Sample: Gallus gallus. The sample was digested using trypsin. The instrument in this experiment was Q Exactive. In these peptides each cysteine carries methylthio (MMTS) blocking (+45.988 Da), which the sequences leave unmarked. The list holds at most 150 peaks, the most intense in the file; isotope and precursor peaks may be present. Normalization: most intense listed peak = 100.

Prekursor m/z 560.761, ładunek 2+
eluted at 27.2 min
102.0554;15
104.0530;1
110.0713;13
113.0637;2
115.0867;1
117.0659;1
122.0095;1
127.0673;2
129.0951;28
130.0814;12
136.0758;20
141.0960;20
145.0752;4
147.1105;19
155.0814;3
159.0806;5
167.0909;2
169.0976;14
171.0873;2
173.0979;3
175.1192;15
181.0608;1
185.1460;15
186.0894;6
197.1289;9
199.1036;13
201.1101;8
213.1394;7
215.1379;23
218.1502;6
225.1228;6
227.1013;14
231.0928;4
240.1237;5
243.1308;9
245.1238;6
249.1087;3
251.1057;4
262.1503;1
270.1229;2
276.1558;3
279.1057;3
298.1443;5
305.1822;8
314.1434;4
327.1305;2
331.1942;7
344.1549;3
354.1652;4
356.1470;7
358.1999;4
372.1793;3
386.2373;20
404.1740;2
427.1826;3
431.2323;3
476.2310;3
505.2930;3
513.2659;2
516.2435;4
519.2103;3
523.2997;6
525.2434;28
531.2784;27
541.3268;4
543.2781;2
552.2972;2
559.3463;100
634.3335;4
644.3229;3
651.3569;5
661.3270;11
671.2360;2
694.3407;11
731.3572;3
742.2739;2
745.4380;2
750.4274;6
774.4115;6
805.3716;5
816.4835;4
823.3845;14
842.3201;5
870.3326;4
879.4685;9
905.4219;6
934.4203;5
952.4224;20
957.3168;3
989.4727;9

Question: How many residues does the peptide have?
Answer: Peptide length = 10 residues.

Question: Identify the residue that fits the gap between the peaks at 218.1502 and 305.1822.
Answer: The separation is 87.0320, consistent with serine (S) at residue mass 87.0320.

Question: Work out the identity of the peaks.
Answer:
- 102.0554: imm. E
- 136.0758: imm. Y
- 147.1105: y1
- 169.0976: b2
- 218.1502: y2
- 305.1822: y3
- 356.1470: internal-PEE
- 427.1826: b4
- 513.2659: y5-H2O
- 516.2435: y9-H2O++
- 519.2103: internal-PEEY
- 525.2434: y9++
- 531.2784: y5
- 694.3407: y6
- 805.3716: y7-H2O
- 823.3845: y7
- 934.4203: y8-H2O
- 952.4224: y8

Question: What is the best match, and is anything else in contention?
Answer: APEEYPESAK
Estimated probability: 99%